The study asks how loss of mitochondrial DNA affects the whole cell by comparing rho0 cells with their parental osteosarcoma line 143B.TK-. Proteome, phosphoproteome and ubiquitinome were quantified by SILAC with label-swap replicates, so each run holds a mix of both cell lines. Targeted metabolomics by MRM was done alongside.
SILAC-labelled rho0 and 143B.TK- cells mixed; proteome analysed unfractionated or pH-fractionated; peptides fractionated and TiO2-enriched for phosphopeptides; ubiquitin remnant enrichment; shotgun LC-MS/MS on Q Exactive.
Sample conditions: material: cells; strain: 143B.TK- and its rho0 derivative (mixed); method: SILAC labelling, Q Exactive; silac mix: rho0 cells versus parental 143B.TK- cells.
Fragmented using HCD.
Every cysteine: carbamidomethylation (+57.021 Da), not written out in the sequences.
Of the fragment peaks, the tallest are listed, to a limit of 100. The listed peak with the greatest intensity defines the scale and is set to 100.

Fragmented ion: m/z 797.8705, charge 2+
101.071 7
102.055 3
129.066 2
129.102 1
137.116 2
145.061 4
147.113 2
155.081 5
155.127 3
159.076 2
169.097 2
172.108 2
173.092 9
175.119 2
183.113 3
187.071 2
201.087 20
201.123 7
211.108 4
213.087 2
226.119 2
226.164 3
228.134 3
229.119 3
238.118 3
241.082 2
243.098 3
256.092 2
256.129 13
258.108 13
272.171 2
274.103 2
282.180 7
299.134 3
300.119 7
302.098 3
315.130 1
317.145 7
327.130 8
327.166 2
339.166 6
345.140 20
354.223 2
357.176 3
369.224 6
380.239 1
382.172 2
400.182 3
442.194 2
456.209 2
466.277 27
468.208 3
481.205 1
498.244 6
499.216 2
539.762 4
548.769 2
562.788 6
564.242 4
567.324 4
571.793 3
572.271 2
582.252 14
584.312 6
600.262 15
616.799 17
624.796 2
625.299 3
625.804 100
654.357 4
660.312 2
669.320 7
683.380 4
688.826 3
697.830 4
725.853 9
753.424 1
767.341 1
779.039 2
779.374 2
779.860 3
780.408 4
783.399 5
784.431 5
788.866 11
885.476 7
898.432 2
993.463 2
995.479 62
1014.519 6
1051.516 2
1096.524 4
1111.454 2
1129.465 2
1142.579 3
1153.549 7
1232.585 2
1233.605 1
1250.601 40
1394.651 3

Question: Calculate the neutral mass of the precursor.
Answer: (m/z − 1.00728) × 2 = 1593.726 Da.

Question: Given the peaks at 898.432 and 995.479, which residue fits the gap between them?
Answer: With a residue mass of 97.053, proline (P) matches the gap of 97.047.

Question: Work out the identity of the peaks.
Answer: 175.119 y1 +R | 272.171 y2 +P | 369.224 y3 +P | 466.277 y4 +P | 567.324 y5 +T | 654.357 y6 +S | 783.399 y7 +E | 898.432 y8 +D | 995.479 y9 +P | 498.244 y9^2 | 1096.524 y10 +T | 548.769 y10^2 | 1153.549 y11 +G | 1250.601 y12 +P | 625.804 y12^2 | 669.320 y13^2 +S | 1394.651 y14 +G | 697.830 y14^2 | 201.087 b2 +AE | 258.108 b3 +G | 345.140 b4 +S | 442.194 b5 +P | 499.216 b6 +G | 600.262 b7 +T | 1129.465 b12 | 539.762 y10-H2O^2 | 1232.585 y12-H2O | 616.799 y12-H2O^2 | 660.312 y13-H2O^2 | 688.826 y14-H2O^2 | 327.130 b4-H2O | 481.205 b6-H2O | 582.252 b7-H2O | 1111.454 b12-H2O | 173.092 a2 | 317.145 a4 | 572.271 a7 | 788.866 precursor-H2O^2 | 145.061 internal-GS | 155.081 internal-PG | 159.076 internal-GT | 187.071 internal-EG | 213.087 internal-PD | 238.118 internal-PGT-H2O | 256.092 internal-EGS-H2O | 256.129 internal-PGT | 274.103 internal-EGS | 299.134 internal-GSPG | 468.208 internal-PGTPD | 102.055 immonium E

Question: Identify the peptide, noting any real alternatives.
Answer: AEGSPGTPDESTPPPR
Posterior probability: 0.99

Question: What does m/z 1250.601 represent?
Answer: m/z 1250.601 is assigned as y12, that is, the last 12 residues (PGTPDESTPPPR), charge 1+.

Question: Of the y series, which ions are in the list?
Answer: y1, y2, y3, y4, y5, y6, y7, y8, y9, y10, y11, y12, y13 and y14.